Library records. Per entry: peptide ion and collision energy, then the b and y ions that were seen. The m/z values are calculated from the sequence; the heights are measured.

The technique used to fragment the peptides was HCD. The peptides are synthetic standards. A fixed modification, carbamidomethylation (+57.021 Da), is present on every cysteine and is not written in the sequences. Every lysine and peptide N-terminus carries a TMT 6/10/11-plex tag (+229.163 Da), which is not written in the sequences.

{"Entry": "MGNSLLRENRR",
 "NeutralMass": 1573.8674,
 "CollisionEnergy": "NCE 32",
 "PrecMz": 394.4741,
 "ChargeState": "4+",
 "peaks": [
  {"mz": 175.119, "intensity": 10000, "ann": "y1+"},
  {"mz": 223.135, "intensity": 8667, "ann": "y3++"},
  {"mz": 281.835, "intensity": 555, "ann": "y6+++"},
  {"mz": 287.656, "intensity": 889, "ann": "y4++"},
  {"mz": 319.530, "intensity": 555, "ann": "y7+++"},
  {"mz": 348.540, "intensity": 1333, "ann": "y8+++"},
  {"mz": 361.211, "intensity": 2333, "ann": "b1+"},
  {"mz": 365.707, "intensity": 555, "ann": "y5++"},
  {"mz": 405.562, "intensity": 667, "ann": "y10+++"},
  {"mz": 418.232, "intensity": 5444, "ann": "b2+"},
  {"mz": 422.249, "intensity": 2222, "ann": "y6++"},
  {"mz": 445.263, "intensity": 333, "ann": "y3+"},
  {"mz": 467.592, "intensity": 444, "ann": "b10+++"},
  {"mz": 478.791, "intensity": 1111, "ann": "y7++"},
  {"mz": 501.292, "intensity": 1666, "ann": "b7++"},
  {"mz": 522.307, "intensity": 2111, "ann": "y8++"},
  {"mz": 532.275, "intensity": 4556, "ann": "b3+"},
  {"mz": 565.813, "intensity": 2111, "ann": "b8++"},
  {"mz": 579.329, "intensity": 555, "ann": "y9++"},
  {"mz": 607.839, "intensity": 2888, "ann": "y10++"},
  {"mz": 619.307, "intensity": 3110, "ann": "b4+"},
  {"mz": 622.835, "intensity": 444, "ann": "b9++"},
  {"mz": 732.391, "intensity": 555, "ann": "b5+"}
]}

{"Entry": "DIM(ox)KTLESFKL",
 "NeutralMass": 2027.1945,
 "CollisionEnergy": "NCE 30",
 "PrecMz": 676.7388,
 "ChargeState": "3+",
 "peaks": [
  {"mz": 132.102, "intensity": 506, "ann": "y1+"},
  {"mz": 345.197, "intensity": 8228, "ann": "b1+"},
  {"mz": 458.281, "intensity": 2152, "ann": "b2+"},
  {"mz": 481.791, "intensity": 2152, "ann": "b4++"},
  {"mz": 489.360, "intensity": 2532, "ann": "y2+"},
  {"mz": 532.315, "intensity": 3796, "ann": "b5++"},
  {"mz": 588.857, "intensity": 6836, "ann": "b6++"},
  {"mz": 605.317, "intensity": 506, "ann": "b3+"},
  {"mz": 636.428, "intensity": 2025, "ann": "y3+"},
  {"mz": 653.378, "intensity": 10000, "ann": "b7++"},
  {"mz": 696.894, "intensity": 2405, "ann": "b8++"},
  {"mz": 712.450, "intensity": 1646, "ann": "y8++"},
  {"mz": 723.460, "intensity": 6836, "ann": "y4+"},
  {"mz": 770.428, "intensity": 633, "ann": "b9++"},
  {"mz": 785.968, "intensity": 1266, "ann": "y9++"},
  {"mz": 842.510, "intensity": 2025, "ann": "y10++"},
  {"mz": 852.503, "intensity": 3796, "ann": "y5+"},
  {"mz": 965.587, "intensity": 2025, "ann": "y6+"},
  {"mz": 1066.635, "intensity": 1266, "ann": "y7+"}
]}

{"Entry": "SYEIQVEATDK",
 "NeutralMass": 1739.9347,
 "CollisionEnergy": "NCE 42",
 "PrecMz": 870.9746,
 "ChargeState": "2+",
 "peaks": [
  {"mz": 317.202, "intensity": 6401, "ann": "b1+"},
  {"mz": 376.276, "intensity": 8999, "ann": "y1+"},
  {"mz": 480.266, "intensity": 3501, "ann": "b2+"},
  {"mz": 491.303, "intensity": 1300, "ann": "y2+"},
  {"mz": 592.350, "intensity": 1200, "ann": "y3+"},
  {"mz": 609.308, "intensity": 10000, "ann": "b3+"},
  {"mz": 663.387, "intensity": 1500, "ann": "y4+"},
  {"mz": 722.392, "intensity": 2700, "ann": "b4+"},
  {"mz": 792.430, "intensity": 900, "ann": "y5+"},
  {"mz": 850.451, "intensity": 2900, "ann": "b5+"},
  {"mz": 891.498, "intensity": 500, "ann": "y6+"},
  {"mz": 949.519, "intensity": 600, "ann": "b6+"},
  {"mz": 1019.557, "intensity": 300, "ann": "y7+"},
  {"mz": 1078.562, "intensity": 500, "ann": "b7+"},
  {"mz": 1132.641, "intensity": 100, "ann": "y8+"},
  {"mz": 1149.599, "intensity": 100, "ann": "b8+"}
]}

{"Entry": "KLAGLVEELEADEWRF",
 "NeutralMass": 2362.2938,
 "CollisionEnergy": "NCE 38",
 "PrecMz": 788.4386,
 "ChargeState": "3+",
 "peaks": [
  {"mz": 166.086, "intensity": 100, "ann": "y1+"},
  {"mz": 294.218, "intensity": 1801, "ann": "b1++"},
  {"mz": 322.187, "intensity": 600, "ann": "y2+"},
  {"mz": 350.760, "intensity": 2400, "ann": "b2++"},
  {"mz": 386.278, "intensity": 3301, "ann": "b3++"},
  {"mz": 414.789, "intensity": 8101, "ann": "b4++"},
  {"mz": 471.331, "intensity": 10000, "ann": "b5++"},
  {"mz": 508.267, "intensity": 4399, "ann": "y3+"},
  {"mz": 520.865, "intensity": 5400, "ann": "b6++"},
  {"mz": 585.387, "intensity": 6201, "ann": "b7++"},
  {"mz": 587.428, "intensity": 1100, "ann": "b1+"},
  {"mz": 637.309, "intensity": 4099, "ann": "y4+"},
  {"mz": 649.908, "intensity": 7002, "ann": "b8++"},
  {"mz": 700.512, "intensity": 400, "ann": "b2+"},
  {"mz": 706.450, "intensity": 1801, "ann": "b9++"},
  {"mz": 752.336, "intensity": 900, "ann": "y5+"},
  {"mz": 770.971, "intensity": 1400, "ann": "b10++"},
  {"mz": 806.490, "intensity": 300, "ann": "b11++"},
  {"mz": 823.373, "intensity": 2700, "ann": "y6+"},
  {"mz": 828.571, "intensity": 1300, "ann": "b4+"},
  {"mz": 864.003, "intensity": 1000, "ann": "b12++"},
  {"mz": 928.524, "intensity": 300, "ann": "b13++"},
  {"mz": 941.655, "intensity": 1200, "ann": "b5+"},
  {"mz": 952.416, "intensity": 1801, "ann": "y7+"},
  {"mz": 1021.564, "intensity": 100, "ann": "b14++"},
  {"mz": 1040.723, "intensity": 600, "ann": "b6+"},
  {"mz": 1065.500, "intensity": 1400, "ann": "y8+"},
  {"mz": 1169.766, "intensity": 400, "ann": "b7+"},
  {"mz": 1194.543, "intensity": 1000, "ann": "y9+"},
  {"mz": 1298.808, "intensity": 300, "ann": "b8+"},
  {"mz": 1323.585, "intensity": 1200, "ann": "y10+"},
  {"mz": 1411.892, "intensity": 100, "ann": "b9+"},
  {"mz": 1422.654, "intensity": 500, "ann": "y11+"},
  {"mz": 1592.759, "intensity": 200, "ann": "y13+"},
  {"mz": 1663.796, "intensity": 100, "ann": "y14+"}
]}

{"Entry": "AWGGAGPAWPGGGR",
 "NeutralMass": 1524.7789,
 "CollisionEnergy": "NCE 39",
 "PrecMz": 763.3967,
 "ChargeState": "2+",
 "peaks": [
  {"mz": 175.119, "intensity": 2200, "ann": "y1+"},
  {"mz": 232.140, "intensity": 300, "ann": "y2+"},
  {"mz": 289.162, "intensity": 500, "ann": "y3+"},
  {"mz": 301.207, "intensity": 10000, "ann": "b1+"},
  {"mz": 346.183, "intensity": 600, "ann": "y4+"},
  {"mz": 443.236, "intensity": 6099, "ann": "y5+"},
  {"mz": 487.287, "intensity": 2000, "ann": "b2+"},
  {"mz": 544.308, "intensity": 1100, "ann": "b3+"},
  {"mz": 601.330, "intensity": 1500, "ann": "b4+"},
  {"mz": 613.297, "intensity": 200, "ann": "y13++"},
  {"mz": 629.315, "intensity": 900, "ann": "y6+"},
  {"mz": 672.367, "intensity": 1500, "ann": "b5+"},
  {"mz": 700.353, "intensity": 200, "ann": "y7+"},
  {"mz": 729.388, "intensity": 2900, "ann": "b6+"},
  {"mz": 797.405, "intensity": 800, "ann": "y8+"},
  {"mz": 826.441, "intensity": 300, "ann": "b7+"},
  {"mz": 854.427, "intensity": 900, "ann": "y9+"},
  {"mz": 897.478, "intensity": 2300, "ann": "b8+"},
  {"mz": 925.464, "intensity": 300, "ann": "y10+"},
  {"mz": 982.485, "intensity": 500, "ann": "y11+"},
  {"mz": 1039.507, "intensity": 1801, "ann": "y12+"},
  {"mz": 1083.557, "intensity": 500, "ann": "b9+"},
  {"mz": 1225.586, "intensity": 1200, "ann": "y13+"},
  {"mz": 1351.674, "intensity": 200, "ann": "b13+"}
]}

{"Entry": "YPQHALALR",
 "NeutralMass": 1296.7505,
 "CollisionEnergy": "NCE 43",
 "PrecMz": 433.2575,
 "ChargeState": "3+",
 "peaks": [
  {"mz": 175.119, "intensity": 3799, "ann": "y1+"},
  {"mz": 272.184, "intensity": 200, "ann": "y5++"},
  {"mz": 288.203, "intensity": 400, "ann": "y2+"},
  {"mz": 340.714, "intensity": 300, "ann": "y6++"},
  {"mz": 359.240, "intensity": 1100, "ann": "y3+"},
  {"mz": 378.206, "intensity": 600, "ann": "b4++"},
  {"mz": 393.234, "intensity": 10000, "ann": "b1+"},
  {"mz": 413.724, "intensity": 300, "ann": "b5++"},
  {"mz": 472.324, "intensity": 2000, "ann": "y4+"},
  {"mz": 490.286, "intensity": 900, "ann": "b2+"},
  {"mz": 543.361, "intensity": 2500, "ann": "y5+"},
  {"mz": 618.345, "intensity": 2800, "ann": "b3+"},
  {"mz": 680.420, "intensity": 500, "ann": "y6+"}
]}

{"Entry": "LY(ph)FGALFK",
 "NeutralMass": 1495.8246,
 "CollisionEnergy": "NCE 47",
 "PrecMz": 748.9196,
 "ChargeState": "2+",
 "peaks": [
  {"mz": 343.254, "intensity": 10000, "ann": "b1+"},
  {"mz": 376.276, "intensity": 6699, "ann": "y1+"},
  {"mz": 523.344, "intensity": 4600, "ann": "y2+"},
  {"mz": 586.284, "intensity": 4299, "ann": "b2+"},
  {"mz": 636.428, "intensity": 1899, "ann": "y3+"},
  {"mz": 707.465, "intensity": 800, "ann": "y4+"},
  {"mz": 733.352, "intensity": 1500, "ann": "b3+"},
  {"mz": 764.487, "intensity": 1300, "ann": "y5+"},
  {"mz": 790.374, "intensity": 3101, "ann": "b4+"},
  {"mz": 861.411, "intensity": 2600, "ann": "b5+"},
  {"mz": 911.555, "intensity": 800, "ann": "y6+"},
  {"mz": 974.495, "intensity": 700, "ann": "b6+"},
  {"mz": 1121.563, "intensity": 100, "ann": "b7+"},
  {"mz": 1154.585, "intensity": 200, "ann": "y7+"}
]}

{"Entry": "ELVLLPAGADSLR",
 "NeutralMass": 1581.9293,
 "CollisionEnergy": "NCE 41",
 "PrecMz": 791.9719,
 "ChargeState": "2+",
 "peaks": [
  {"mz": 175.119, "intensity": 5698, "ann": "y1+"},
  {"mz": 288.203, "intensity": 800, "ann": "y2+"},
  {"mz": 359.213, "intensity": 10000, "ann": "b1+"},
  {"mz": 375.235, "intensity": 8799, "ann": "y3+"},
  {"mz": 472.297, "intensity": 8501, "ann": "b2+"},
  {"mz": 490.262, "intensity": 400, "ann": "y4+"},
  {"mz": 561.299, "intensity": 200, "ann": "y5+"},
  {"mz": 571.365, "intensity": 8599, "ann": "b3+"},
  {"mz": 618.321, "intensity": 500, "ann": "y6+"},
  {"mz": 684.449, "intensity": 6201, "ann": "b4+"},
  {"mz": 689.358, "intensity": 400, "ann": "y7+"},
  {"mz": 786.410, "intensity": 3501, "ann": "y8+"},
  {"mz": 797.533, "intensity": 2400, "ann": "b5+"},
  {"mz": 899.495, "intensity": 1100, "ann": "y9+"},
  {"mz": 1012.579, "intensity": 1400, "ann": "y10+"},
  {"mz": 1111.647, "intensity": 900, "ann": "y11+"},
  {"mz": 1224.731, "intensity": 1000, "ann": "y12+"}
]}

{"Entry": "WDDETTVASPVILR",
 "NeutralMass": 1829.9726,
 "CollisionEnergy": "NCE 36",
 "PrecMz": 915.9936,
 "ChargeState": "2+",
 "peaks": [
  {"mz": 175.119, "intensity": 8599, "ann": "y1+"},
  {"mz": 288.203, "intensity": 1300, "ann": "y2+"},
  {"mz": 401.287, "intensity": 900, "ann": "y3+"},
  {"mz": 416.250, "intensity": 3799, "ann": "b1+"},
  {"mz": 531.276, "intensity": 7998, "ann": "b2+"},
  {"mz": 597.408, "intensity": 3101, "ann": "y5+"},
  {"mz": 646.303, "intensity": 10000, "ann": "b3+"},
  {"mz": 684.440, "intensity": 1801, "ann": "y6+"},
  {"mz": 755.477, "intensity": 2700, "ann": "y7+"},
  {"mz": 775.346, "intensity": 3501, "ann": "b4+"},
  {"mz": 854.546, "intensity": 1700, "ann": "y8+"},
  {"mz": 876.394, "intensity": 1801, "ann": "b5+"},
  {"mz": 955.594, "intensity": 2500, "ann": "y9+"},
  {"mz": 977.441, "intensity": 4800, "ann": "b6+"},
  {"mz": 1056.641, "intensity": 3999, "ann": "y10+"},
  {"mz": 1076.510, "intensity": 3701, "ann": "b7+"},
  {"mz": 1147.547, "intensity": 3601, "ann": "b8+"},
  {"mz": 1185.684, "intensity": 8901, "ann": "y11+"},
  {"mz": 1234.579, "intensity": 5000, "ann": "b9+"},
  {"mz": 1300.711, "intensity": 6299, "ann": "y12+"},
  {"mz": 1415.738, "intensity": 4600, "ann": "y13+"},
  {"mz": 1430.700, "intensity": 1600, "ann": "b11+"},
  {"mz": 1543.784, "intensity": 600, "ann": "b12+"},
  {"mz": 1656.868, "intensity": 1400, "ann": "b13+"}
]}

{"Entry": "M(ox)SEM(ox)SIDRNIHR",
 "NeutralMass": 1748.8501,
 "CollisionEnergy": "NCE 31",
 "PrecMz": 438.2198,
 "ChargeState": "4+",
 "peaks": [
  {"mz": 156.593, "intensity": 200, "ann": "y2++"},
  {"mz": 175.119, "intensity": 2600, "ann": "y1+"},
  {"mz": 213.135, "intensity": 100, "ann": "y3++"},
  {"mz": 232.474, "intensity": 200, "ann": "y5+++"},
  {"mz": 308.510, "intensity": 200, "ann": "y7+++"},
  {"mz": 312.178, "intensity": 1000, "ann": "y2+"},
  {"mz": 337.521, "intensity": 100, "ann": "y8+++"},
  {"mz": 348.207, "intensity": 2100, "ann": "y5++"},
  {"mz": 377.206, "intensity": 2700, "ann": "b1+"},
  {"mz": 386.533, "intensity": 100, "ann": "y9+++"},
  {"mz": 405.720, "intensity": 3501, "ann": "y6++"},
  {"mz": 425.262, "intensity": 200, "ann": "y3+"},
  {"mz": 462.262, "intensity": 3401, "ann": "y7++"},
  {"mz": 464.238, "intensity": 3899, "ann": "b2+"},
  {"mz": 505.778, "intensity": 10000, "ann": "y8++"},
  {"mz": 539.305, "intensity": 600, "ann": "y4+"},
  {"mz": 579.296, "intensity": 3601, "ann": "y9++"},
  {"mz": 593.280, "intensity": 2500, "ann": "b3+"},
  {"mz": 643.817, "intensity": 200, "ann": "y10++"},
  {"mz": 663.305, "intensity": 100, "ann": "b9++"},
  {"mz": 687.333, "intensity": 100, "ann": "y11++"},
  {"mz": 740.316, "intensity": 200, "ann": "b4+"},
  {"mz": 827.348, "intensity": 100, "ann": "b5+"}
]}

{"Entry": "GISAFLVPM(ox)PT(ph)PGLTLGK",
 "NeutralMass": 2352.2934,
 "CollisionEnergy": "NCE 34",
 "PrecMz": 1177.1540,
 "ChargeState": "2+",
 "peaks": [
  {"mz": 287.192, "intensity": 200, "ann": "b1+"},
  {"mz": 376.276, "intensity": 800, "ann": "y1+"},
  {"mz": 400.276, "intensity": 600, "ann": "b2+"},
  {"mz": 433.297, "intensity": 1200, "ann": "y2+"},
  {"mz": 487.308, "intensity": 500, "ann": "b3+"},
  {"mz": 546.381, "intensity": 600, "ann": "y3+"},
  {"mz": 558.345, "intensity": 1400, "ann": "b4+"},
  {"mz": 596.831, "intensity": 100, "ann": "y9++"},
  {"mz": 647.429, "intensity": 900, "ann": "y4+"},
  {"mz": 705.413, "intensity": 2800, "ann": "b5+"},
  {"mz": 718.875, "intensity": 200, "ann": "y11++"},
  {"mz": 760.513, "intensity": 200, "ann": "y5+"},
  {"mz": 818.497, "intensity": 5698, "ann": "b6+"},
  {"mz": 914.587, "intensity": 5200, "ann": "y7+"},
  {"mz": 917.566, "intensity": 10000, "ann": "b7+"},
  {"mz": 1014.619, "intensity": 200, "ann": "b8+"},
  {"mz": 1161.654, "intensity": 500, "ann": "b9+"},
  {"mz": 1192.654, "intensity": 400, "ann": "y9+"},
  {"mz": 1436.742, "intensity": 800, "ann": "y11+"}
]}

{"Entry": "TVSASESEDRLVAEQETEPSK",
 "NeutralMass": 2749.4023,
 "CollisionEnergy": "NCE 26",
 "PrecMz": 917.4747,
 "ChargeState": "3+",
 "peaks": [
  {"mz": 331.218, "intensity": 2307, "ann": "b1+"},
  {"mz": 376.276, "intensity": 1538, "ann": "y1+"},
  {"mz": 430.286, "intensity": 1538, "ann": "b2+"},
  {"mz": 517.318, "intensity": 769, "ann": "b3+"},
  {"mz": 560.361, "intensity": 10000, "ann": "y3+"},
  {"mz": 588.355, "intensity": 769, "ann": "b4+"},
  {"mz": 646.320, "intensity": 769, "ann": "b10++"},
  {"mz": 689.403, "intensity": 1538, "ann": "y4+"},
  {"mz": 752.396, "intensity": 1538, "ann": "b12++"},
  {"mz": 787.915, "intensity": 1538, "ann": "b13++"},
  {"mz": 790.451, "intensity": 3076, "ann": "y5+"},
  {"mz": 804.430, "intensity": 2307, "ann": "b6+"},
  {"mz": 808.446, "intensity": 9229, "ann": "y12++"},
  {"mz": 852.436, "intensity": 4614, "ann": "b14++"},
  {"mz": 865.960, "intensity": 5386, "ann": "y13++"},
  {"mz": 973.997, "intensity": 3076, "ann": "y15++"},
  {"mz": 980.987, "intensity": 3076, "ann": "b16++"},
  {"mz": 1020.505, "intensity": 1538, "ann": "b8+"},
  {"mz": 1031.510, "intensity": 1538, "ann": "b17++"},
  {"mz": 1047.552, "intensity": 2307, "ann": "y7+"},
  {"mz": 1082.034, "intensity": 2307, "ann": "y17++"},
  {"mz": 1096.032, "intensity": 9229, "ann": "b18++"},
  {"mz": 1117.553, "intensity": 769, "ann": "y18++"},
  {"mz": 1135.532, "intensity": 3845, "ann": "b9+"},
  {"mz": 1161.069, "intensity": 3076, "ann": "y19++"},
  {"mz": 1210.603, "intensity": 1538, "ann": "y20++"},
  {"mz": 1247.632, "intensity": 1538, "ann": "y9+"}
]}

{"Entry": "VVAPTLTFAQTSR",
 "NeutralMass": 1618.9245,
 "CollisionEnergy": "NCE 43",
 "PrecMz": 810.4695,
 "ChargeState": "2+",
 "peaks": [
  {"mz": 175.119, "intensity": 3101, "ann": "y1+"},
  {"mz": 262.151, "intensity": 1000, "ann": "y2+"},
  {"mz": 329.239, "intensity": 10000, "ann": "b1+"},
  {"mz": 363.199, "intensity": 600, "ann": "y3+"},
  {"mz": 428.307, "intensity": 4700, "ann": "b2+"},
  {"mz": 491.257, "intensity": 300, "ann": "y4+"},
  {"mz": 499.344, "intensity": 3899, "ann": "b3+"},
  {"mz": 562.294, "intensity": 500, "ann": "y5+"},
  {"mz": 596.397, "intensity": 200, "ann": "b4+"},
  {"mz": 697.445, "intensity": 1700, "ann": "b5+"},
  {"mz": 709.363, "intensity": 400, "ann": "y6+"},
  {"mz": 810.529, "intensity": 400, "ann": "b6+"},
  {"mz": 911.576, "intensity": 300, "ann": "b7+"},
  {"mz": 923.495, "intensity": 300, "ann": "y8+"},
  {"mz": 1024.542, "intensity": 200, "ann": "y9+"},
  {"mz": 1121.595, "intensity": 600, "ann": "y10+"},
  {"mz": 1192.632, "intensity": 300, "ann": "y11+"},
  {"mz": 1291.700, "intensity": 400, "ann": "y12+"}
]}